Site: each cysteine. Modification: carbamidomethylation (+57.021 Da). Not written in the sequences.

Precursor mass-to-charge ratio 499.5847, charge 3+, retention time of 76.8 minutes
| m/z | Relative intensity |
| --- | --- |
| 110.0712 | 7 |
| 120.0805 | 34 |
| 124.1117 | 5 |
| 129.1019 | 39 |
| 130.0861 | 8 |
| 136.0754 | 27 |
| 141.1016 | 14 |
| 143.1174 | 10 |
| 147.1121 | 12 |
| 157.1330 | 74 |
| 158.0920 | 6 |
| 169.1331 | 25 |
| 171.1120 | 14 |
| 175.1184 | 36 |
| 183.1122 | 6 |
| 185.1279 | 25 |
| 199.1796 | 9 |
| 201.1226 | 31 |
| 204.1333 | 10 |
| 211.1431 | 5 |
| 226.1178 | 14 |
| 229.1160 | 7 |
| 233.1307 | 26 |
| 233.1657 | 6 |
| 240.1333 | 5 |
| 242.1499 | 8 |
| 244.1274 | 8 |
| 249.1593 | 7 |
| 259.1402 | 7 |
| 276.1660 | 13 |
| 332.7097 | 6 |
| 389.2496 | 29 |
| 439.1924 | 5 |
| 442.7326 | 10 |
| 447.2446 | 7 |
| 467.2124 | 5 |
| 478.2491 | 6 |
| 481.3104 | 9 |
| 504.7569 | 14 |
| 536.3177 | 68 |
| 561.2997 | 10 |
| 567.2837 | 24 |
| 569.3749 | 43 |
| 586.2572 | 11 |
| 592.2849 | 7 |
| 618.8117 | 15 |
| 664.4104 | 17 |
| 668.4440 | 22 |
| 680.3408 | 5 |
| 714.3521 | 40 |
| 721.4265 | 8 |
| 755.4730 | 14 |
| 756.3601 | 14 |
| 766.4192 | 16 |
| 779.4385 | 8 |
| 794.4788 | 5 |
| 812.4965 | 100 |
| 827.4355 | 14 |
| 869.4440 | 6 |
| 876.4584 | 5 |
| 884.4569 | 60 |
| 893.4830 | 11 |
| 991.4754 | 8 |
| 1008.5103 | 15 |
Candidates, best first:
1. M[Oxidation]IDIDNDKFLTR | 99%
Mass error: -1.2 ppm | Explained intensity: 31% | Protein match: peptidylprolyl isomerase (MEDL_39664, A0A8S3T477) | Location: 100-111 | Protein's organism: Mytilus edulis | Measured neutral mass: 1495.732 Da
Peak assignments: y1 = 175.1184 | y2 = 276.1660 | y3 = 389.2496 | y4 = 536.3177 | y5 = 664.4104 | y5²⁺ = 332.7097 | y6 = 779.4385 | y7 = 893.4830 | y7²⁺ = 447.2446 | y8 = 1008.5103 | y8²⁺ = 504.7569 | y9²⁺ = 561.2997 | y10²⁺ = 618.8117 | y1-NH3 = 158.0920 | y2-NH3 = 259.1402 | y7-NH3 = 876.4584 | y8-NH3 = 991.4754 | b5-H2O = 586.2572 | a2 = 233.1307 | parent-CH4SO³⁺ = 478.2491 | F immonium = 120.0805

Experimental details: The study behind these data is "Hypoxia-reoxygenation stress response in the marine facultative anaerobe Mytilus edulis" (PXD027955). Sampled organism(s): Mytilus edulis. Sample details: material: digestive gland mitochondria; extract: phosphoprotein enrichment; treatment: normoxic control. Proteins were subjected to digestion with trypsin. These spectra were measured on Q Exactive.